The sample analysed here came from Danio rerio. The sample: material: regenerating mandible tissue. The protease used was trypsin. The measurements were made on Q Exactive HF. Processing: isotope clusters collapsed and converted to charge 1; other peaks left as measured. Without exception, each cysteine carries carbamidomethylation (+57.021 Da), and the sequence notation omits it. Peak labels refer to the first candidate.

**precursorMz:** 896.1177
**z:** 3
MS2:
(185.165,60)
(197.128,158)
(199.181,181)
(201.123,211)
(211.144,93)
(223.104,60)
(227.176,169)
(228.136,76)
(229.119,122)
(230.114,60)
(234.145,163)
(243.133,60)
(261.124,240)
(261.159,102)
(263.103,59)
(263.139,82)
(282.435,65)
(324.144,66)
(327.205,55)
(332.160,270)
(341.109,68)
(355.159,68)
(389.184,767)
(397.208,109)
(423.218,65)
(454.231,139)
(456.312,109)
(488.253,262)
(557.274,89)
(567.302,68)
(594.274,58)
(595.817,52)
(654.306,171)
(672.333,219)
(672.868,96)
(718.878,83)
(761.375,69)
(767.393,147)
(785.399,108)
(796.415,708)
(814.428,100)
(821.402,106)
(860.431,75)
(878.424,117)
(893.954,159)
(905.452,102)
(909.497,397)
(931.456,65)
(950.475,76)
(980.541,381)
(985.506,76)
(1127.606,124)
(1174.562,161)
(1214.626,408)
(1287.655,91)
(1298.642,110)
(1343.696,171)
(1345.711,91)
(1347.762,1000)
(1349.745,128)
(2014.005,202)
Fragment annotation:
m/z 234.145: y2
m/z 397.208: y3
m/z 454.231: y4
m/z 567.302: y5
m/z 796.415: y7
m/z 909.497: y8
m/z 980.541: y9
m/z 1127.606: y10
m/z 1214.626: y11
m/z 672.333: b7
m/z 785.399: b8
m/z 985.506: b10
m/z 341.109: b4-H2O
m/z 654.306: b7-H2O
m/z 767.393: b8-H2O
Putative IDs: {"EGGDLLSILSTEEQSFAITQLGYSK": "99%"}
PTMs: none
Bonds covered: 12 of 24
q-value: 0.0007
Species: Danio rerio
Precursor neutral mass: 2685.331 Da
Residues whose order the peaks leave open: E1-S7, L9-S10, T11-Q14, T19-Q20, S24-K25